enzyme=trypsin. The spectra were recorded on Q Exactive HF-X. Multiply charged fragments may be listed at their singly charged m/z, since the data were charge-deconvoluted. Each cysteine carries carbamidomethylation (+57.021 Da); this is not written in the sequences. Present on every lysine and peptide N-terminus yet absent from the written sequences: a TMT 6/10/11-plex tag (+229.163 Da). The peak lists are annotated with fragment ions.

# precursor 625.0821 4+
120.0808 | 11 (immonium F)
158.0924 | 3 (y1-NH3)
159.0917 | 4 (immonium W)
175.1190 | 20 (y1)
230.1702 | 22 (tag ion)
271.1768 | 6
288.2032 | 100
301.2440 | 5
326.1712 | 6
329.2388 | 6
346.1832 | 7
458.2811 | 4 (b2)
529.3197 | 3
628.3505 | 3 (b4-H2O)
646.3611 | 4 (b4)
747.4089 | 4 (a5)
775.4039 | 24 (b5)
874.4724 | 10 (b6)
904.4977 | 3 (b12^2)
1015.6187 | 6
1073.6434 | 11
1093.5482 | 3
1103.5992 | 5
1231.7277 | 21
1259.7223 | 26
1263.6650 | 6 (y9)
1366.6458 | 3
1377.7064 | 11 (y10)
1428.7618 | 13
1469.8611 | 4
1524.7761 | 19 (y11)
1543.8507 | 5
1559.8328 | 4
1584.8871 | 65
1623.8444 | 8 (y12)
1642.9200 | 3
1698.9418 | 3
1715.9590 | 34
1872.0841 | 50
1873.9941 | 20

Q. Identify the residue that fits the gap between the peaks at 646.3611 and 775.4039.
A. They sit 129.0428 apart, and that matches glutamate (E) (residue mass 129.0426).

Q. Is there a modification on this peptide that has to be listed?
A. Negative.

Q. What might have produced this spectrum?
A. LDTSEVVFNSKEQGSWGR
How sure: firm, 99%
Other contenders: none close